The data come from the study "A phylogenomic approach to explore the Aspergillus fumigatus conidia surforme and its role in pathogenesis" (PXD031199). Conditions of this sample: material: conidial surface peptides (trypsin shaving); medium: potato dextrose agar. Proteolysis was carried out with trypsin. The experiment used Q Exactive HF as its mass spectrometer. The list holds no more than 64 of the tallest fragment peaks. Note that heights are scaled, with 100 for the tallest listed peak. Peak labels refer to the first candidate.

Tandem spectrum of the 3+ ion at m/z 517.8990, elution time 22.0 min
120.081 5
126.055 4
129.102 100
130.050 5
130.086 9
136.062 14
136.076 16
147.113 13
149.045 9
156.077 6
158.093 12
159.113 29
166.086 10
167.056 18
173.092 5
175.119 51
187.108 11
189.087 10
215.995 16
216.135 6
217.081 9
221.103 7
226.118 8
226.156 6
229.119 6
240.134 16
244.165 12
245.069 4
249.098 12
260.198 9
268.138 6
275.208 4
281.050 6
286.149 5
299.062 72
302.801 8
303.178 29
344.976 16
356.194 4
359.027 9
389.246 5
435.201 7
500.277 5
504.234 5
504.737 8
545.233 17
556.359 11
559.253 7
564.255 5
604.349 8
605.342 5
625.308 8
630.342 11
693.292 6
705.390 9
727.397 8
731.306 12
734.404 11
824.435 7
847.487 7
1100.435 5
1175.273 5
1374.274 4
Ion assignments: {"175.119": "y1 +R", "435.201": "y3 +ME", "564.255": "y4 +E", "693.292": "y5 +E", "504.234": "y8(2+) +GTR", "217.081": "b2 +SE", "545.233": "b5 +RGD", "559.253": "b10(2+)", "158.093": "y1-NH3", "286.149": "y2-H2O", "189.087": "a2"}
Rank 1: SERGDGTREEMER 0.99
Modifications: none | Elemental formula: C58H98N22O26S | Calculated mass: 1550.6743 Da | Intensity explained: 17% | Bond coverage: 6 of 12 | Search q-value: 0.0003 | Observed mass: 1550.675 Da | Order taken from the database: S1-E2, R3-D5, G6-R8, M11-E12